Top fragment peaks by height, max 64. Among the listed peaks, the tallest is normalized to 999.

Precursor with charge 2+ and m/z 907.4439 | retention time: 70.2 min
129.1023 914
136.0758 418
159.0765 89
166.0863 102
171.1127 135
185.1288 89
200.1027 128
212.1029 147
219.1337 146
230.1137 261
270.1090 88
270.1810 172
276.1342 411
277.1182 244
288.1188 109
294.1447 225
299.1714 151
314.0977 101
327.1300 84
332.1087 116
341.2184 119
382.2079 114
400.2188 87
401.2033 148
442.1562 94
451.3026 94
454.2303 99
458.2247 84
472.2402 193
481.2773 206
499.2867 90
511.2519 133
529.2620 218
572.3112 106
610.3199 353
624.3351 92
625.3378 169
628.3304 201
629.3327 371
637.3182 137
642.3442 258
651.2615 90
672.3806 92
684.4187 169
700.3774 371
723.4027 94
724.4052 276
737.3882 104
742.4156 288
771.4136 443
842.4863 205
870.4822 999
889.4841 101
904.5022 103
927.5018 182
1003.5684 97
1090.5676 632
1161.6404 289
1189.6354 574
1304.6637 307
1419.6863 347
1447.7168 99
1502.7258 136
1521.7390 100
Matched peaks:
166.09 → y1 +F
294.14 → y2 +Q
700.38 → b6
771.41 → b7 +A
870.48 → b8 +V
927.50 → b9 +G
1090.57 → b10 +Y
1189.64 → b11 +V
1304.66 → b12 +D
1419.69 → b13 +D
276.13 → y2-H2O
277.12 → y2-NH3
1502.73 → b14-H2O
159.08 → a2
672.38 → a6
842.49 → a8
1161.64 → a11
314.10 → int(DDT-H2O)
332.11 → int(DDT)
684.42 → int(PRFIAV)
136.08 → Y immonium
Best match: GEPRFIAVGYVDDTQF
Posterior probability: 0.99
Mods: none
Explained intensity: 47%
Cleavages seen: 10 of 15
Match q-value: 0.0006
Protein's organism: Homo sapiens
Precursor neutral mass: 1812.873 Da
Stretches of unproven order: G1-I6
Probable co-eluting peptide: VAVAGTELF, 1+, precursor 906.49. Ions: b2 171.11, b3 270.18, b4 341.22, b6 499.29, b7 628.33, y6 637.32

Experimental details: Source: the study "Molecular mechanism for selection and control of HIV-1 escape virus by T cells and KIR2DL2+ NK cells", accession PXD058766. The study covers Homo sapiens and Human immunodeficiency virus 1. Sample details: strain: CD4.221-C*12:02; material: B lymphoblastoid cells; treatment: HIV-1 NL4-3 PolV472A infection; genotype: virus Pol V472A mutant; time: 3 days post infection; extract: HLA class I peptides (W6/32 immunoprecipitation); fraction: even fraction pool. No protease was added before measurement. The mass spectrometer used for acquisition was Q Exactive HF.